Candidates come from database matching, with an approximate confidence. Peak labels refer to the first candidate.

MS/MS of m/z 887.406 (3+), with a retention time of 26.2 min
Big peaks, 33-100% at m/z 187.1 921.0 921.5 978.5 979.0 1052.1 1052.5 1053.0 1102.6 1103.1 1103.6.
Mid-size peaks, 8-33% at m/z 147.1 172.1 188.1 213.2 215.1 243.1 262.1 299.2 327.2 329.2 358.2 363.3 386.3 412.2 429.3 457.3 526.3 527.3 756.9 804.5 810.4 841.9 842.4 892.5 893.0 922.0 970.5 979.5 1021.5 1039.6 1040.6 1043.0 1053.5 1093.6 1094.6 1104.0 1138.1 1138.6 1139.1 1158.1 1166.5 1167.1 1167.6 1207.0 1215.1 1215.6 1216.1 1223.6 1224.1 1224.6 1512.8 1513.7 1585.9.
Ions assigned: y(1) = 147.1, y(2) = 262.1, y(3) = 363.3, y(4) = 526.3, y(8) = 1039.6, y(12) = 1512.8, y(12)^2 = 756.9, y(14)^2 = 841.9, y(16)^2 = 921.0, y(18)^2 = 1052.1, y(19)^2 = 1102.6, y(20)^2 = 1138.1, y(21)^2 = 1166.5, y(22)^2 = 1223.6, b(2) = 215.1, b(3) = 329.2, b(4) = 386.3, b(5) = 457.3, y(8)-18 = 1021.5, y(13)-18^2 = 804.5, y(19)-18^2 = 1093.6, a(2) = 187.1, a(5) = 429.3, y(15)^2 or y(7)-18 = 892.5, b(10) or y(17)^2 = 978.5, y(4)+i = 527.3, y(8)+i = 1040.6, y(12)+i = 1513.7
Candidate: DVNGATFDGTGLTEQDERLDYTDK
Assignment confidence: very strong
Not ruled out: none
Modified residues: none | Molecular formula: C111H170N30O46 | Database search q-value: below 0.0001 | Protein match: 4Fe-4S ferredoxin iron-sulfur binding domain protein (Nmar_0239, A9A307) | Taxon: Nitrosopumilus maritimus | Residues whose order the peaks leave open: D1-V2, F7-D8, G9-T10, G11-L12, T13-D16, E17-D20

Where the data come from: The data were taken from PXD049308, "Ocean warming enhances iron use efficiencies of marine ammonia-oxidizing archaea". Species sampled: Nitrosopumilus maritimus SCM1. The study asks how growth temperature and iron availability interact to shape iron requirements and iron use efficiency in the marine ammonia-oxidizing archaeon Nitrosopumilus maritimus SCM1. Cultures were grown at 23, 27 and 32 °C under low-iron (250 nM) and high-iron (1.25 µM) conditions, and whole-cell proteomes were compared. Recorded for this sample: strain: SCM1; material: whole cells; medium: trace metal clean medium with 1 mM ammonia. Cleavage enzyme: trypsin. MS/MS acquired on Orbitrap Fusion. Fragment tolerance: 0.5 m/z.